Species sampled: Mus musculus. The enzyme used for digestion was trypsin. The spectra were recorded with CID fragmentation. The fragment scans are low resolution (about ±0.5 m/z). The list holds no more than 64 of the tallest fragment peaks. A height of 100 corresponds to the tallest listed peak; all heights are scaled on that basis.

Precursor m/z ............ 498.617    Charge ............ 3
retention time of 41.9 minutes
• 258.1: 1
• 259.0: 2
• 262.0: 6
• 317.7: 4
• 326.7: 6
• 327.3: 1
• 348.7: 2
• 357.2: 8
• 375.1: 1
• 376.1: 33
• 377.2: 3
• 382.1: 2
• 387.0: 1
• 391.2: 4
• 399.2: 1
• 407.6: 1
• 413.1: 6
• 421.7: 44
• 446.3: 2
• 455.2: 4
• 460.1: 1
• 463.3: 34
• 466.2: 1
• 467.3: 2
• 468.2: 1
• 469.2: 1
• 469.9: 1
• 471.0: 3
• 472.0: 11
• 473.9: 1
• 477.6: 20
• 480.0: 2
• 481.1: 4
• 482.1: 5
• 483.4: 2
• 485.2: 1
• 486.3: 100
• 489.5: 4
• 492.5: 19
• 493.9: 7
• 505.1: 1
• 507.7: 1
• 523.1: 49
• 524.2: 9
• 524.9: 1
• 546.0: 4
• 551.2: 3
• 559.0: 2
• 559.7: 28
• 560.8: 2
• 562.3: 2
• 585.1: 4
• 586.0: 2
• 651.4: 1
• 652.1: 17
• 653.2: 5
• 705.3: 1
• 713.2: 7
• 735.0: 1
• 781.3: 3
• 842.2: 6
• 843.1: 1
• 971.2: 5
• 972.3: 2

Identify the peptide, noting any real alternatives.
(tmt)-QINQEEFK(tmt)
Estimated confidence: 99%

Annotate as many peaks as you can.
376.1 = y(1); 523.1 = y(2); 262.0 = y(2)^2; 652.1 = y(3); 326.7 = y(3)^2; 781.3 = y(4); 391.2 = y(4)^2; 455.2 = y(5)^2; 471.0 = b(2); 585.1 = b(3); 713.2 = b(4); 357.2 = b(4)^2; 842.2 = b(5); 421.7 = b(5)^2; 971.2 = b(6); 486.3 = b(6)^2; 477.6 = b(6)-H2O^2 or b(6)-NH3^2; 559.7 = b(7)^2 or y(7)-H2O^2; 492.5 = p-H2O^3; 377.2 = y(1) isotope; 524.2 = y(2) isotope; 586.0 = b(3) isotope; 653.2 = y(3) isotope; 843.1 = b(5) isotope; 972.3 = b(6) isotope

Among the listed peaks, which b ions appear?
b2, b3, b4, b5 and b6.

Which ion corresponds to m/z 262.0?
The peak at m/z 262.0 belongs to y(2)^2, i.e. the last 2 residues (FK), charge 2+.